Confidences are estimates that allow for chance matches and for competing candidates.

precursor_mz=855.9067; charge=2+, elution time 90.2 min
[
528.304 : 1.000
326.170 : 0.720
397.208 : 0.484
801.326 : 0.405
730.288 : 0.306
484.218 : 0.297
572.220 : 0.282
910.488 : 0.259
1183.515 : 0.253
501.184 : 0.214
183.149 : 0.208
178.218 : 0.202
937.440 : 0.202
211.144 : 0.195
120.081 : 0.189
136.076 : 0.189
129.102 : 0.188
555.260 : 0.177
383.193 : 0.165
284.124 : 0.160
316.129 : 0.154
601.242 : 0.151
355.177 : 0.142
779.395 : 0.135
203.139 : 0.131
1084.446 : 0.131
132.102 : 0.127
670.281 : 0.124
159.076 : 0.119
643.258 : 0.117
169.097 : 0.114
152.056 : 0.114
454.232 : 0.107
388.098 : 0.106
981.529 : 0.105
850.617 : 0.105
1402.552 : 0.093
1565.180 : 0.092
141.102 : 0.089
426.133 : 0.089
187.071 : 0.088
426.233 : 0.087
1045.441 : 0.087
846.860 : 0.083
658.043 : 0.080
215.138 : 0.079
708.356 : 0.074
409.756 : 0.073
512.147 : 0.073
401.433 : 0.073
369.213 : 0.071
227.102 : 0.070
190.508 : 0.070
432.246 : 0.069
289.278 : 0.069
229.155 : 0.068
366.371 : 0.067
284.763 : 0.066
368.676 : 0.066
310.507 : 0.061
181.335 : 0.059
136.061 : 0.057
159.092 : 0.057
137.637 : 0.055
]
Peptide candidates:
1) MDPAWEAPEGVPIDAI - very likely
Modifications: none
Elemental formula: C77H115N17O25S
Calculated mass: 1709.7971 Da
Precursor mass error: +1.0 ppm
Matched intensity: 52%
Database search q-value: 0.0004
Species: Homo sapiens
Neutral mass: 1709.799 Da
Stretches of unproven order: M1-W5, P8-G10, P12-D14
Assigned peaks: y1 = 132.10 | imm W = 159.09 | y2 = 203.14 | internal-DPA = 284.12 | a3 = 316.13 | internal-PID = 326.17 | internal-PAW = 355.18 | internal-PEGV = 383.19 | internal-PIDA = 397.21 | internal-PAWE = 484.22 | y5 = 528.30 | internal-PAWEA = 555.26 | b5 = 601.24 | b6 = 730.29 | b7 = 801.33 | y9 = 910.49 | y10 = 981.53 | b10 = 1084.45 | b11 = 1183.52

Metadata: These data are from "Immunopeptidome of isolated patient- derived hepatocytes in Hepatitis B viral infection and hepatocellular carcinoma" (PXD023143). Sample: Homo sapiens. Recorded for this sample: extract: HLA-I bound peptides (immunoprecipitation). Proteolytic digestion was not part of the sample preparation. MS2 spectra: HCD, acquired on Orbitrap Fusion Lumos.